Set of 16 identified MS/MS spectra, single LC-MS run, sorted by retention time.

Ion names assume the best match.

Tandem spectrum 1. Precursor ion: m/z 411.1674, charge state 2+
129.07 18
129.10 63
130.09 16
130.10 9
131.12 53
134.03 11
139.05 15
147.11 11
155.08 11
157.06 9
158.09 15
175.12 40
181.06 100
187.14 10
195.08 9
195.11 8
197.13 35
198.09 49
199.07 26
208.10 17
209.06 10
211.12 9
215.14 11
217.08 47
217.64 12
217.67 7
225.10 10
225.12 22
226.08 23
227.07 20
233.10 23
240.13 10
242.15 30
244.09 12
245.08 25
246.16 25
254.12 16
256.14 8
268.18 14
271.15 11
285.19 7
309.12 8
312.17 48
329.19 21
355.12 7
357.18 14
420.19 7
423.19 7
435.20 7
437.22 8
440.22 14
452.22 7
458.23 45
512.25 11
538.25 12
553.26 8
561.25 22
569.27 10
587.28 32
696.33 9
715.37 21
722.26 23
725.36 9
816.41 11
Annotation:
* 175.12 = y1
* 329.19 = y3
* 561.25 = y5
* 722.26 = y6
* 158.09 = y1-NH3
* 312.17 = y3-NH3
* 233.10 = a2
Call: VC[+58.0055]AC[+58.0055]PGR (90%)

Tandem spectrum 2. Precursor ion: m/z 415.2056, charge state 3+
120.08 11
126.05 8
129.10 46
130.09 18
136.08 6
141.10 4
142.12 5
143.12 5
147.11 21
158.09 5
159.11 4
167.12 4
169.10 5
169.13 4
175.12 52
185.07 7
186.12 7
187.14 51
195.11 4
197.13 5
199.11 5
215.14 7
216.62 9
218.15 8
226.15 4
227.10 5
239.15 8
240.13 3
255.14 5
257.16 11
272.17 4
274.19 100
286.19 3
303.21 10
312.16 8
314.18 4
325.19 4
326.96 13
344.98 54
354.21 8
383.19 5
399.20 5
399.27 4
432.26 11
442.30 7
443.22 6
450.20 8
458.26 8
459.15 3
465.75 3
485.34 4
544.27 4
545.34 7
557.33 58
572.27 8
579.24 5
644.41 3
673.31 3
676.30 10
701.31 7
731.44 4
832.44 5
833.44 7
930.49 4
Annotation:
* 147.11 = y1
* 218.15 = y2
* 450.20 = y4
* 579.24 = y5
* 676.30 = y6
* 186.12 = b2
* 257.16 = b3
* 354.21 = b4
* 129.10 = y1-H2O
* 130.09 = y1-NH3
* 169.10 = b2-NH3
* 239.15 = b3-H2O
* 240.13 = b3-NH3
* 120.08 = b3-H2O^2+
Call: GKAPVDPEC[+58.0055]AAK (90%)

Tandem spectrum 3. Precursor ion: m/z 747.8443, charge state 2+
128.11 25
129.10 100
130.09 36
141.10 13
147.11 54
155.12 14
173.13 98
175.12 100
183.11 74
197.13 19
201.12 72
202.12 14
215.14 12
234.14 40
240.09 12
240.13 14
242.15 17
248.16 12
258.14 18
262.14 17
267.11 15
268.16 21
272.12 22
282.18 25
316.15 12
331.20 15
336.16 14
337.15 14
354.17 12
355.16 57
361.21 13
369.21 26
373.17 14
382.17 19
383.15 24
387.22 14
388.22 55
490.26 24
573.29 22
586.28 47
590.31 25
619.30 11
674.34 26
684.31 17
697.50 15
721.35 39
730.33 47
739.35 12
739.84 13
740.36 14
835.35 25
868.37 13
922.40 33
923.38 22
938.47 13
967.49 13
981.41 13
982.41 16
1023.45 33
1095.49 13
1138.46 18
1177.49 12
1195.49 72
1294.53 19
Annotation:
* 147.11 = y1
* 234.14 = y2
* 331.20 = y3
* 388.22 = y4
* 674.34 = y7
* 835.35 = y8
* 1023.45 = y10
* 1138.46 = y11
* 1195.49 = y12
* 1294.53 = y13
* 201.12 = b2
* 573.29 = b6
* 922.40 = b9
* 129.10 = y1-H2O
* 130.09 = y1-NH3
* 1177.49 = y12-H2O
* 183.11 = b2-H2O
* 282.18 = b3-H2O
* 173.13 = a2
* 272.12 = internal VGD
* 202.12 = b2 isotope
Call: VTVGDTSC[+58.0055]TGQGPSK (90%)

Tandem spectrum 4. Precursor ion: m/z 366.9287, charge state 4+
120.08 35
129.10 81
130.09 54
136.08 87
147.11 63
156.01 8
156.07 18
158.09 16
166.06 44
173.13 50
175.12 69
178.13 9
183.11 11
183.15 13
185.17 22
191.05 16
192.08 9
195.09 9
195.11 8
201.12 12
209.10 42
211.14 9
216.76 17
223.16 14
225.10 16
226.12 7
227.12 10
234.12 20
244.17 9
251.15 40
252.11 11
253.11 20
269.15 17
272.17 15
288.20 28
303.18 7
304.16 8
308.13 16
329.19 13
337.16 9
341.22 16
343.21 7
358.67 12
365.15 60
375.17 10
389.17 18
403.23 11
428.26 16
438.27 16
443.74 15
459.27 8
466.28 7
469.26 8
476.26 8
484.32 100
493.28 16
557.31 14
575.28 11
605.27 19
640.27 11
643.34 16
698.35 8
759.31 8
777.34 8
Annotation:
* 147.11 = y1
* 308.13 = y2
* 365.15 = y3
* 575.28 = y5
* 209.10 = b2
* 337.16 = b3
* 640.27 = b6
* 777.34 = b7
* 389.17 = b7^2+
* 129.10 = y1-H2O
* 130.09 = y1-NH3
* 759.31 = b7-H2O
Call: AHQSESHLPIGC[+58.0055]K (90%)

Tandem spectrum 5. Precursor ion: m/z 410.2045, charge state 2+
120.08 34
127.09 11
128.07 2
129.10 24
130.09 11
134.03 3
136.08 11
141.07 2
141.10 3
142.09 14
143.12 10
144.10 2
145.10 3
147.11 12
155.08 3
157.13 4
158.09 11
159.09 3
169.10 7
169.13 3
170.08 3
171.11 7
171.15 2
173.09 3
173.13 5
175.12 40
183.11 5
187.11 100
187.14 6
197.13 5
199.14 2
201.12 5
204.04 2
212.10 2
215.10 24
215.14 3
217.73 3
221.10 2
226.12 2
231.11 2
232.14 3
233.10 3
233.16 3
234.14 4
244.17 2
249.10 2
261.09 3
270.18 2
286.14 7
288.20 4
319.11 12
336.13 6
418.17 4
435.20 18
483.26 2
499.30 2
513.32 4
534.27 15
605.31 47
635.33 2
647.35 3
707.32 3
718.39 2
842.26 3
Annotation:
* 175.12 = y1
* 336.13 = y2
* 435.20 = y3
* 534.27 = y4
* 605.31 = y5
* 215.10 = b2
* 286.14 = b3
* 158.09 = y1-NH3
* 319.11 = y2-NH3
* 418.17 = y3-NH3
* 187.11 = a2
* 143.12 = internal VA-CO
* 171.11 = internal VA
* 171.15 = internal VV-CO
* 199.14 = internal VV
* 233.10 = internal VC[+58.0055]-CO
* 261.09 = internal VC[+58.0055]
* 270.18 = internal VAV
Call: DVAVVC[+58.0055]R (90%)

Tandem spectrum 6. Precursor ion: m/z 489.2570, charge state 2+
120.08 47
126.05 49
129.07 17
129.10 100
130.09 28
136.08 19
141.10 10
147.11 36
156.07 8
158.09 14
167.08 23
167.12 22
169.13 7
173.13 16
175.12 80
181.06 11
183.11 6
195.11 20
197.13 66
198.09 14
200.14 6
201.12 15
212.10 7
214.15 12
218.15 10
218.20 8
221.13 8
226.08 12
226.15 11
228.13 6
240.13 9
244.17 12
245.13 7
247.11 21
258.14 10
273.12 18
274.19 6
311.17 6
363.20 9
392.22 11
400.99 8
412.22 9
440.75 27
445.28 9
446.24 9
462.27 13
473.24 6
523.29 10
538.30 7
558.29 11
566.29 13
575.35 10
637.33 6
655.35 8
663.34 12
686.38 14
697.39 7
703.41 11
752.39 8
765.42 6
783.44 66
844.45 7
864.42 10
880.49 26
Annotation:
* 175.12 = y1
* 363.20 = y3
* 462.27 = y4
* 575.35 = y5
* 703.41 = y6
* 864.42 = y7
* 158.09 = y1-NH3
* 686.38 = y6-NH3
* 247.11 = a2
Call: IC[+58.0055]QIVSTR (90%)

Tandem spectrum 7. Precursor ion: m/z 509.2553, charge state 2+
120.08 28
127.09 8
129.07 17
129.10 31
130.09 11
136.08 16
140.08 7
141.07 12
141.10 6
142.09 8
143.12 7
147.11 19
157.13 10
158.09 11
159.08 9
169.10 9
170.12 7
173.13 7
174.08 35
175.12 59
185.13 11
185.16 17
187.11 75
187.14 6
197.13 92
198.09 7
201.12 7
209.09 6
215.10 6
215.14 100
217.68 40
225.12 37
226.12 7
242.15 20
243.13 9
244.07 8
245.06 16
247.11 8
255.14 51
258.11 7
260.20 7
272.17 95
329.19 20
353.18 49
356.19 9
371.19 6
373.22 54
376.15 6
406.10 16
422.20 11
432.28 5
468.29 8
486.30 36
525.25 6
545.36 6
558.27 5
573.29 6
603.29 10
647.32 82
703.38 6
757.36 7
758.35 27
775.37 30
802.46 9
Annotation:
* 175.12 = y1
* 272.17 = y2
* 373.22 = y3
* 486.30 = y4
* 647.32 = y5
* 775.37 = y6
* 243.13 = b2
* 371.19 = b3
* 158.09 = y1-NH3
* 255.14 = y2-NH3
* 356.19 = y3-NH3
* 468.29 = y4-H2O
* 758.35 = y6-NH3
* 225.12 = b2-H2O
* 353.18 = b3-H2O
* 215.14 = a2
* 242.15 = internal LQ
Call: ELQC[+58.0055]LTPR (90%)

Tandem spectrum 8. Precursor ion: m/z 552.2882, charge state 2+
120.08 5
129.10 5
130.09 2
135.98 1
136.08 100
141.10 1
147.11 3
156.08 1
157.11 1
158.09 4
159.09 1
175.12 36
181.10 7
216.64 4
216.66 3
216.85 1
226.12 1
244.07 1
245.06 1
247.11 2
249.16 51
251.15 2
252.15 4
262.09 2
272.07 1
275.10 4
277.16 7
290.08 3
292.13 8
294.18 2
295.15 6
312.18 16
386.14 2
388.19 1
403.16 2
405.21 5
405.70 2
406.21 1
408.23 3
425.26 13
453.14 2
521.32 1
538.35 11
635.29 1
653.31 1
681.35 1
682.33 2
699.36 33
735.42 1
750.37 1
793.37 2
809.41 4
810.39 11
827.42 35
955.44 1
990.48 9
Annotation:
* 175.12 = y1
* 312.18 = y2
* 425.26 = y3
* 538.35 = y4
* 699.36 = y5
* 827.42 = y6
* 990.48 = y7
* 277.16 = b2
* 405.21 = b3
* 157.11 = y1-H2O
* 158.09 = y1-NH3
* 295.15 = y2-NH3
* 408.23 = y3-NH3
* 521.32 = y4-NH3
* 682.33 = y5-NH3
* 810.39 = y6-NH3
* 405.70 = y6-NH3^2+
* 249.16 = a2
* 247.11 = internal C[+58.0055]L-CO
* 251.15 = internal LH
* 262.09 = internal QC[+58.0055]-CO
* 275.10 = internal C[+58.0055]L
* 290.08 = internal QC[+58.0055]
* 292.13 = internal YQ
* 388.19 = internal C[+58.0055]LL
* 403.16 = internal QC[+58.0055]L
* 453.14 = internal YQC[+58.0055]
* 136.08 = imm. Y
Call: LYQC[+58.0055]LLHR (90%)

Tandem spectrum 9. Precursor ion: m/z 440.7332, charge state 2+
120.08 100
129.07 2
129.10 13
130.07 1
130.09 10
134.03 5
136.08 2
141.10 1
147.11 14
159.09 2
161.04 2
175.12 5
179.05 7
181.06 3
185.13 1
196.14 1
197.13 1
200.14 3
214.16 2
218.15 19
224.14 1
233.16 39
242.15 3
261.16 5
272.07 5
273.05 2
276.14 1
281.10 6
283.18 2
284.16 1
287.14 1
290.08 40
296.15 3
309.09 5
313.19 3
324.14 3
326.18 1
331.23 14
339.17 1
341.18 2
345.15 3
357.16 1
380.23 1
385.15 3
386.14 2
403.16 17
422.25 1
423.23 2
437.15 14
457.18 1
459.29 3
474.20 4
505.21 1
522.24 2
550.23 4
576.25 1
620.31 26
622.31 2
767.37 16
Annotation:
* 147.11 = y1
* 218.15 = y2
* 331.23 = y3
* 459.29 = y4
* 620.31 = y5
* 767.37 = y6
* 261.16 = b2
* 550.23 = b4
* 129.10 = y1-H2O
* 130.09 = y1-NH3
* 200.14 = y2-H2O
* 233.16 = a2
* 522.24 = a4
* 185.13 = internal LA
* 214.16 = internal QL-CO
* 242.15 = internal QL
* 281.10 = internal FC[+58.0055]-CO
* 290.08 = internal C[+58.0055]Q
* 309.09 = internal FC[+58.0055]
* 313.19 = internal QLA
* 403.16 = internal C[+58.0055]QL
* 437.15 = internal FC[+58.0055]Q
* 474.20 = internal C[+58.0055]QLA
* 120.08 = imm. F
Call: LFC[+58.0055]QLAK (90%)

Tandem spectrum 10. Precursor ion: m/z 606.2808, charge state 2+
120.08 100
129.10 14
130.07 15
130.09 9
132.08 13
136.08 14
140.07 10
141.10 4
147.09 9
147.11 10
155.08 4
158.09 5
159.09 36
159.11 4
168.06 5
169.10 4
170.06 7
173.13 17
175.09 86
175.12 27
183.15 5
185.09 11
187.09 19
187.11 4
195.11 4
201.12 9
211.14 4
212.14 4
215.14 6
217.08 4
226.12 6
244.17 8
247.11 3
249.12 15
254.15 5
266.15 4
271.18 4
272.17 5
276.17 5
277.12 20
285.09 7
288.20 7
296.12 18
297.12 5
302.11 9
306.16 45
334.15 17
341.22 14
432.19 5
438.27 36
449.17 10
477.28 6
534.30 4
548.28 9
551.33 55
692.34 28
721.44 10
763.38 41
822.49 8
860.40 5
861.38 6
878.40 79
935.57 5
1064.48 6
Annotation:
* 175.12 = y1
* 288.20 = y2
* 548.28 = y4
* 692.34 = y6
* 763.38 = y7
* 878.40 = y8
* 1064.48 = y9
* 334.15 = b2
* 158.09 = y1-NH3
* 271.18 = y2-NH3
* 432.19 = y3-NH3
* 860.40 = y8-H2O
* 861.38 = y8-NH3
* 306.16 = a2
* 302.11 = internal WD
* 120.08 = imm. F
* 159.09 = imm. W
Call: FWDASGVC[+58.0055]LR (90%)

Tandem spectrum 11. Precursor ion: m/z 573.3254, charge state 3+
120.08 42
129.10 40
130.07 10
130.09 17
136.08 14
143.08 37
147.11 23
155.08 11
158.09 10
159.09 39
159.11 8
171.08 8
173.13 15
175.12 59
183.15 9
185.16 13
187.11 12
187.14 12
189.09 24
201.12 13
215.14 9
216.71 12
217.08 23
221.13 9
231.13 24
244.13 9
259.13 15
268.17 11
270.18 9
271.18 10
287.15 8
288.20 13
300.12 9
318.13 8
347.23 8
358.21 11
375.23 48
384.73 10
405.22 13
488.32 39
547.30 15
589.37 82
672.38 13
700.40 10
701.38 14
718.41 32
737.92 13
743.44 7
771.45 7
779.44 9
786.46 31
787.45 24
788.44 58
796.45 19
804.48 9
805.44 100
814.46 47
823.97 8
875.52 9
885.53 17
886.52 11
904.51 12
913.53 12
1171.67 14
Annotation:
* 175.12 = y1
* 288.20 = y2
* 375.23 = y3
* 488.32 = y4
* 589.37 = y5
* 718.41 = y6
* 805.44 = y7
* 904.51 = y8
* 1171.67 = y11
* 737.92 = y13^2+
* 788.44 = y14^2+
* 823.97 = y15^2+
* 143.08 = b2
* 244.13 = b3
* 547.30 = b5
* 701.38 = b7
* 814.46 = b8
* 913.53 = b9
* 158.09 = y1-NH3
* 271.18 = y2-NH3
* 358.21 = y3-NH3
* 700.40 = y6-H2O
* 779.44 = y14-H2O^2+
* 796.45 = b8-H2O
* 786.46 = a8
* 885.53 = a9
* 155.08 = internal PG
* 159.11 = internal VS-CO
* 173.13 = internal LS-CO
* 187.11 = internal VS
* 187.14 = internal TL-CO
* 189.09 = internal SE-CO
* 201.12 = internal LS
* 215.14 = internal TL
* 217.08 = internal SE
* 268.17 = internal PGL
* 270.18 = internal GLV
* 300.12 = internal SET-H2O
* 318.13 = internal SET
* 405.22 = internal TFR
* 120.08 = imm. F
Call: AATFRPGLVSETLSIR (99%)
Modified residues: none
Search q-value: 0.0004

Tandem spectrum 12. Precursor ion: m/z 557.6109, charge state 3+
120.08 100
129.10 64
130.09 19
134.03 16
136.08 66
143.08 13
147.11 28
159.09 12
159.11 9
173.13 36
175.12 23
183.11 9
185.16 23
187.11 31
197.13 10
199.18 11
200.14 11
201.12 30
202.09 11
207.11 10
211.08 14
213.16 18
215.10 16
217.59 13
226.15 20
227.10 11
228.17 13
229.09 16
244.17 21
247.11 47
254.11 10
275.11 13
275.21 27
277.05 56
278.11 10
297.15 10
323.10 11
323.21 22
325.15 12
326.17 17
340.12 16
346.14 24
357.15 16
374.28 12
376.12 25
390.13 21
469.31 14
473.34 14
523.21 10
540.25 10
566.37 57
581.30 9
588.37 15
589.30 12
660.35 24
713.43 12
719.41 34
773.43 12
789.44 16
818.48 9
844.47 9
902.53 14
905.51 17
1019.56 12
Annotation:
* 147.11 = y1
* 275.21 = y2
* 374.28 = y3
* 473.34 = y4
* 588.37 = y5
* 719.41 = y6
* 818.48 = y7
* 905.51 = y8
* 1019.56 = y9
* 275.11 = b2
* 390.13 = b3
* 129.10 = y1-H2O
* 130.09 = y1-NH3
* 247.11 = a2
* 346.14 = internal VMD
* 376.12 = internal C[+58.0055]DV
* 136.08 = imm. Y
Call: IC[+58.0055]DVYNSVMDVVKK (90%)

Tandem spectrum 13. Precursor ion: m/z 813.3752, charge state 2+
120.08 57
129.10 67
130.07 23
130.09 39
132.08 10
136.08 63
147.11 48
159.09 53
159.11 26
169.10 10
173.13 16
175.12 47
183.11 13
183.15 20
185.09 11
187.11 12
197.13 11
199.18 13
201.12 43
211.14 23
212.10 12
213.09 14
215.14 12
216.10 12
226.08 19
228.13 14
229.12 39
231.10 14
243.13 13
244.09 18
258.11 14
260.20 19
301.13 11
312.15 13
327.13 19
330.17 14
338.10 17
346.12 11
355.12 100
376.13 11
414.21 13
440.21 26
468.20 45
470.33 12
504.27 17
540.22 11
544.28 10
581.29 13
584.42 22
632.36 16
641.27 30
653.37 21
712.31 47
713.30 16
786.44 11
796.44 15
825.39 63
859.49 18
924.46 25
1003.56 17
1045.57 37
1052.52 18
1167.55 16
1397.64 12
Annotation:
* 175.12 = y1
* 540.22 = y4
* 641.27 = y5
* 712.31 = y6
* 825.39 = y7
* 924.46 = y8
* 1052.52 = y9
* 1167.55 = y10
* 1397.64 = y12
* 229.12 = b2
* 330.17 = b3
* 376.13 = y3-NH3
* 312.15 = b3-H2O
* 201.12 = a2
* 346.12 = internal TED
* 120.08 = imm. F
Call: VETEDQVLATFC[+58.0055]GR (90%)

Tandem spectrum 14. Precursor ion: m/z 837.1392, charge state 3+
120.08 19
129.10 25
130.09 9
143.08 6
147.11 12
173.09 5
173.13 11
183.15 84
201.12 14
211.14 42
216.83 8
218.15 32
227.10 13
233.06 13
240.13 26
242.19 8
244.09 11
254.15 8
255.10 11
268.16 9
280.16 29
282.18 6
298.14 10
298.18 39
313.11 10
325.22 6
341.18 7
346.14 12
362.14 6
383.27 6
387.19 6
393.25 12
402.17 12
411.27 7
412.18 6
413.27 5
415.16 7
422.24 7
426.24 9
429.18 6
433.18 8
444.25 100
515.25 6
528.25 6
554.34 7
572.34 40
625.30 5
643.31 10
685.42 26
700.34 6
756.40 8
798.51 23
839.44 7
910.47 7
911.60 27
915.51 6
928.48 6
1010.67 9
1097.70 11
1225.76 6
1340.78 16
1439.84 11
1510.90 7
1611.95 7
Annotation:
* 147.11 = y1
* 218.15 = y2
* 444.25 = y4
* 572.34 = y5
* 685.42 = y6
* 798.51 = y7
* 911.60 = y8
* 1010.67 = y9
* 1097.70 = y10
* 1225.76 = y11
* 1340.78 = y12
* 1439.84 = y13
* 1510.90 = y14
* 1611.95 = y15
* 143.08 = b2
* 240.13 = b3
* 129.10 = y1-H2O
* 130.09 = y1-NH3
* 201.12 = y2-NH3
* 426.24 = y4-H2O
* 554.34 = y5-H2O
* 422.24 = b5-H2O
* 173.09 = internal TA
* 183.15 = internal PL-CO
* 211.14 = internal PL
* 227.10 = internal PE
* 233.06 = internal C[+58.0055]A
* 242.19 = internal LK
* 244.09 = internal DQ
* 280.16 = internal PLS-H2O
* 282.18 = internal APL
* 298.14 = internal PEA
* 298.18 = internal PLS
* 346.14 = internal LC[+58.0055]A
* 362.14 = internal SLC[+58.0055]
* 387.19 = internal TAVD
* 413.27 = internal SVLL
* 433.18 = internal SLC[+58.0055]A
* 643.31 = internal PLSLC[+58.0055]A
Call: AAPLSLC[+58.0055]ALTAVDQSVLLLKPEAK (90%)

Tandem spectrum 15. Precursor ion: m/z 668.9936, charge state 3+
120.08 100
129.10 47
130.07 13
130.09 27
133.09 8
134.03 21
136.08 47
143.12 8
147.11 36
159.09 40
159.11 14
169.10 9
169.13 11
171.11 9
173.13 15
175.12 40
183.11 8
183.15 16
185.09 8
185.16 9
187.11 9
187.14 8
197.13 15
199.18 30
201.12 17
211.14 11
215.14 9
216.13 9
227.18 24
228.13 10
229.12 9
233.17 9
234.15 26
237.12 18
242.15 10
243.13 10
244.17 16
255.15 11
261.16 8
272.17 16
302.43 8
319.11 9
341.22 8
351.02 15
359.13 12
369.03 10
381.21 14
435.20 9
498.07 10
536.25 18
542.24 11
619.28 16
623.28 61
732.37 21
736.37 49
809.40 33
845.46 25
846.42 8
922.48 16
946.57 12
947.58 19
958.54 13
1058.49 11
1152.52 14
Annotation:
* 175.12 = y1
* 435.20 = y3
* 536.25 = y4
* 623.28 = y5
* 736.37 = y6
* 542.24 = y9^2+
* 197.13 = b2
* 809.40 = b8
* 922.48 = b9
* 319.11 = y2-NH3
* 1152.52 = b11-H2O
* 169.13 = a2
Call: VPAPSIEDIC[+58.0055]SVLSTVC[+58.0055]R (90%)

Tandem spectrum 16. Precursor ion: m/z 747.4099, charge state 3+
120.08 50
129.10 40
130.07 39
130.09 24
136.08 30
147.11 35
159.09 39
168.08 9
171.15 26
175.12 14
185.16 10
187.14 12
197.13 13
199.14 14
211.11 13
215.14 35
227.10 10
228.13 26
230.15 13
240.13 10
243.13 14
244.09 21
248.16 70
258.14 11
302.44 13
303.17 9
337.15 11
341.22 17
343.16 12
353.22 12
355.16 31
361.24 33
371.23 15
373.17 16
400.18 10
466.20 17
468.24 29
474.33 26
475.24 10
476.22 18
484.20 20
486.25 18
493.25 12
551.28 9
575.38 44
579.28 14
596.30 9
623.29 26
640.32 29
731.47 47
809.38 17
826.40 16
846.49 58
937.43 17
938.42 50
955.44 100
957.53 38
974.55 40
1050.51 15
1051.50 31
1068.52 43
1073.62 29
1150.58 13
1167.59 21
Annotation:
* 147.11 = y1
* 248.16 = y2
* 361.24 = y3
* 474.33 = y4
* 575.38 = y5
* 731.47 = y7
* 846.49 = y8
* 974.55 = y9
* 1073.62 = y10
* 493.25 = b4
* 640.32 = b5
* 826.40 = b6
* 955.44 = b7
* 1068.52 = b8
* 1167.59 = b9
* 129.10 = y1-H2O
* 130.09 = y1-NH3
* 230.15 = y2-H2O
* 957.53 = y9-NH3
* 475.24 = b4-H2O
* 476.22 = b4-NH3
* 623.29 = b5-NH3
* 809.38 = b6-NH3
* 937.43 = b7-H2O
* 938.42 = b7-NH3
* 1050.51 = b8-H2O
* 1051.50 = b8-NH3
* 1150.58 = b9-NH3
* 171.15 = internal VV-CO
* 187.14 = internal TL-CO
* 197.13 = internal TL-H2O
* 199.14 = internal VV
* 215.14 = internal TL
* 228.13 = internal LN
* 240.13 = internal GVT-H2O
* 243.13 = internal EI
* 244.09 = internal QD
* 258.14 = internal GVT
* 343.16 = internal VQD
* 371.23 = internal GVTL
* 373.17 = internal DGVT
* 400.18 = internal VQDG
* 120.08 = imm. F
* 159.09 = imm. W
Call: QLNHFWEIVVQDGVTLITK (99%)
Modified residues: none
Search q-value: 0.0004

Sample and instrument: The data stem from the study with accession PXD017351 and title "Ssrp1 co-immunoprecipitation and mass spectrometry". Sampled organism(s): Mus musculus. Anti-HA magnetic bead immunoprecipitation from cell lysates, SDS elution, SDS-PAGE, digestion and labelling; EASY-nLC 1200 coupled to Q Exactive HF-X; searched with Proteome Discoverer 2.2. Sample conditions: strain: E14 embryonic stem cells; material: cells; treatment: bait: 3HA-Ssrp1; extract: anti-HA immunoprecipitation. The proteins had been digested by trypsin. Fragmentation type: HCD.